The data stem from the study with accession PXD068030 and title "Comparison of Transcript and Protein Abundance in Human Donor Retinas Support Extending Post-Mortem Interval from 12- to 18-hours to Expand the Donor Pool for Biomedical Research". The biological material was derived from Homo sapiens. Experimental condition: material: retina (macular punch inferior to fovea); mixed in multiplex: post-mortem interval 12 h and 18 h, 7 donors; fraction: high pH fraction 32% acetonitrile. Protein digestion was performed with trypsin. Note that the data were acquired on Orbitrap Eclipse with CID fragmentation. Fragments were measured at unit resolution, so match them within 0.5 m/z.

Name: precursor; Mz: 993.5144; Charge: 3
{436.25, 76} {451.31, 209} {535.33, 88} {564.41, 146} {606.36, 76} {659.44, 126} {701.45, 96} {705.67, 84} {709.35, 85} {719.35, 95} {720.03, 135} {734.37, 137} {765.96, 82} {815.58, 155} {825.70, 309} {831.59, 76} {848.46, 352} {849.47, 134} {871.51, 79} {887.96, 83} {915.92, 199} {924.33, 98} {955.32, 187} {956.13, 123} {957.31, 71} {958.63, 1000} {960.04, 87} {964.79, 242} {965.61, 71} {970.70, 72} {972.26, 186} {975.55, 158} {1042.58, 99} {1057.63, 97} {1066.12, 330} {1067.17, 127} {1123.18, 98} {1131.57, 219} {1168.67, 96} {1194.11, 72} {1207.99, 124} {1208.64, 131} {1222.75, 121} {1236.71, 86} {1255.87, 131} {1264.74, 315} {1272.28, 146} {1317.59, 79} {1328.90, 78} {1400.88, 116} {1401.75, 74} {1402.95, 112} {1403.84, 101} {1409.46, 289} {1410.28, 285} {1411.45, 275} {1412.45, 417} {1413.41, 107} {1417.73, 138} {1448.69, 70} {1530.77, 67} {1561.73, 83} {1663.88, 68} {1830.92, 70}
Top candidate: [TMTpro]-MVAQNPGEWMLSC[Carbamidomethyl]QNLNHLK[TMTpro]
Certainty: 99%
Not ruled out: none found
PTMs: a TMTpro tag on the N-terminus, carbamidomethylation on C13 and a TMTpro tag on K20
Chemical formula: C117[13C]14H210N32[15N]4O36S3
Monoisotopic mass: 2977.5222 Da
Precursor error: -0.3 ppm
Explained intensity: 41%
Backbone bonds with an ion: 14 of 19
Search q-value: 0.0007
Taxon: Homo sapiens
Neutral mass: 2977.521 Da
Assignments: [(436.25, "b1"), (451.31, "y1"), (535.33, "b2"), (564.41, "y2"), (606.36, "b3"), (659.44, "b9++"), (701.45, "y3"), (709.35, "y9++"), (734.37, "b4"), (765.96, "y10++"), (815.58, "y4"), (831.59, "y11++"), (848.46, "b5"), (849.47, "b5 13C"), (924.33, "y12++"), (960.04, "b14-H2O++"), (1042.58, "y6"), (1066.12, "y15++"), (1123.18, "y16++"), (1131.57, "b8"), (1207.99, "b18++"), (1222.75, "y18++"), (1264.74, "b19++"), (1272.28, "y19++"), (1317.59, "b9"), (1417.73, "y9"), (1448.69, "b10"), (1530.77, "y10"), (1561.73, "b11"), (1830.92, "y12-NH3")]